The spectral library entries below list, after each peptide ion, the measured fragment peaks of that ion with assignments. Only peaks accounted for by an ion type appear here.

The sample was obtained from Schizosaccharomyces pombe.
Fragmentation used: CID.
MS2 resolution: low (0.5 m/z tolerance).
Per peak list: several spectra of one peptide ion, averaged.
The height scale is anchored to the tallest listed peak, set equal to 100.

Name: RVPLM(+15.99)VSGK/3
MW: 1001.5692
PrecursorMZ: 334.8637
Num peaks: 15
233.70 3 b4++
256.20 8 b2
269.30 10 y5++
291.40 22 y3
307.20 100 b5++
325.50 33 y6++
353.30 3 b3
356.80 12 b6++
390.30 58 y4
391.30 10 y4 13C
400.30 4 b7++
466.50 21 b4
537.30 18 y5
538.30 7 y5 13C
613.40 9 b5
ID confidence: 0.99

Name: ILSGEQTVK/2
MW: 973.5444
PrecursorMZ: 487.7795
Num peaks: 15
199.20 10 a2
227.00 15 b2
365.90 11 y7-H2O++
374.90 3 y7++
431.30 3 y8++
604.40 3 y5
605.60 1 y5 13C
730.50 7 y7-H2O
748.30 100 y7
810.40 3 b8-H2O
828.30 2 b8
843.50 5 y8-H2O
844.50 2 y8-H2O 13C
861.40 3 y8
862.40 2 y8 13C
ID confidence: 0.99

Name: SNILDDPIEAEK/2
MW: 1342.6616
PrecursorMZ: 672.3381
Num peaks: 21
202.00 14 b2
276.10 8 y2
298.20 5 b3-NH3
315.20 17 b3
400.20 7 a4
428.10 23 b4
476.40 10 y4
525.30 10 b5-H2O
543.20 19 b5
589.50 11 y5
686.40 23 y6
801.50 42 y7
802.40 16 y7 13C
868.60 8 b8
916.50 100 y8
917.60 15 y8 13C
1029.50 89 y9
1030.60 22 y9 13C
1068.40 9 b10
1142.50 10 y10
1180.60 8 b11-NH3
ID confidence: 0.99

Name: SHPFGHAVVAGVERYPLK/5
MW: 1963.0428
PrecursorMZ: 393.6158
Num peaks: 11
225.10 2 b2
345.00 11 y9+++
357.40 2 y3
403.40 58 y6++
417.40 44 b8++
466.90 86 b9++
481.40 100 y8++
502.40 22 b10++ or y4-H2O
516.90 41 y9++
530.90 64 b11++
566.60 4 y10++
ID confidence: 0.99

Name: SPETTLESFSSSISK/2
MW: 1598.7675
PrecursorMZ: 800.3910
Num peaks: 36
397.30 6 b4-H2O
434.30 11 y4
498.30 14 b5-H2O
516.30 7 b5
521.30 17 y5
593.30 16 y11++
608.40 34 y6
609.50 6 y6 13C
611.30 23 b6-H2O
612.40 6 b6-H2O 13C
629.30 13 b6
740.40 22 b7-H2O
755.40 36 y7
758.30 25 b7
759.30 10 b7 13C
791.40 52 parent-H2O++
824.50 6 y8-H2O
827.40 11 b8-H2O
828.60 6 b8-H2O 13C
842.40 84 y8
843.40 15 y8 13C
845.40 8 b8
953.50 11 y9-H2O
971.40 100 y9
972.50 21 y9 13C
974.40 10 b9-H2O
992.40 9 b9
1079.50 9 b10
1084.50 58 y10
1085.60 16 y10 13C
1185.50 31 y11
1186.50 9 y11 13C
1286.50 26 y12
1287.60 8 y12 13C
1348.60 7 b13-H2O
1415.60 7 y13
ID confidence: 0.99